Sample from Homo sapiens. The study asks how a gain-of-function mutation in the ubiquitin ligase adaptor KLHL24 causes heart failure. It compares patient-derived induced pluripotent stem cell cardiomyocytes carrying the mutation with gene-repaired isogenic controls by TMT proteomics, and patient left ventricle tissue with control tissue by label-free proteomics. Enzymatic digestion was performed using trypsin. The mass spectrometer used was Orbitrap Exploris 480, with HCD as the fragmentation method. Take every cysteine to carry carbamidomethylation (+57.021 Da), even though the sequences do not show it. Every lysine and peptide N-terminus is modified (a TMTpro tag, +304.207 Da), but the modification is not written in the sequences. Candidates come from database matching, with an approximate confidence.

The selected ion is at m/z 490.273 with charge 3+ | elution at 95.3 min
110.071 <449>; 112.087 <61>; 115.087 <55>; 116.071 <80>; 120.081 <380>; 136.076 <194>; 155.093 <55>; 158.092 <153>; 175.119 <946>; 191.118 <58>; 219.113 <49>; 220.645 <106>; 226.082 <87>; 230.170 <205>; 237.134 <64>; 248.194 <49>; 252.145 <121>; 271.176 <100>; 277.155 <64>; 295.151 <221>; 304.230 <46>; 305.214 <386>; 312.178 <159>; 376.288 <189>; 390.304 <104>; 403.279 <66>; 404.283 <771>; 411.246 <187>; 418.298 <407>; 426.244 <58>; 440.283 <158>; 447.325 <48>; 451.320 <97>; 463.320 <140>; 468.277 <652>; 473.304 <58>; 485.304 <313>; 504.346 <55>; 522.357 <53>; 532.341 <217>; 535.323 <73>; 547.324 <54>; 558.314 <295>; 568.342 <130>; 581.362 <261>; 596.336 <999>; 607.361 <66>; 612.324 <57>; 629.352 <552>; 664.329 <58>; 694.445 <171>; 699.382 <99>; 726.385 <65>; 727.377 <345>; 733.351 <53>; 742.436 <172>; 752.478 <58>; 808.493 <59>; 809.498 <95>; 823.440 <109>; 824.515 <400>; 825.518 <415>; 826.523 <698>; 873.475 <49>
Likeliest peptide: YQMLAFVHR - confident
Modifications: only the fixed ones
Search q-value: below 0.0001
Protein: ARF GTPase-activating protein GIT2 (GIT2, Q14161)
Residues the ladder does not order: none
Fragment matches:
  596.336 b2
  175.119 y1
  468.277 b1
  629.352 y5
  110.071 imm. H
  305.214 tag ion
  120.081 imm. F
  727.377 b3
  558.314 y4
  295.151 y2-NH3
  136.076 imm. Y
  411.246 y3
  742.436 y6
  312.178 y2
  440.283 a1
  158.092 y1-NH3
  568.342 a2
  823.440 b4-NH3
  699.382 a3
  237.134 int. VH
  112.087 imm. R-NH3
  191.118 int. AF-CO
  612.324 y5-NH3
  873.475 y7
  219.113 int. AF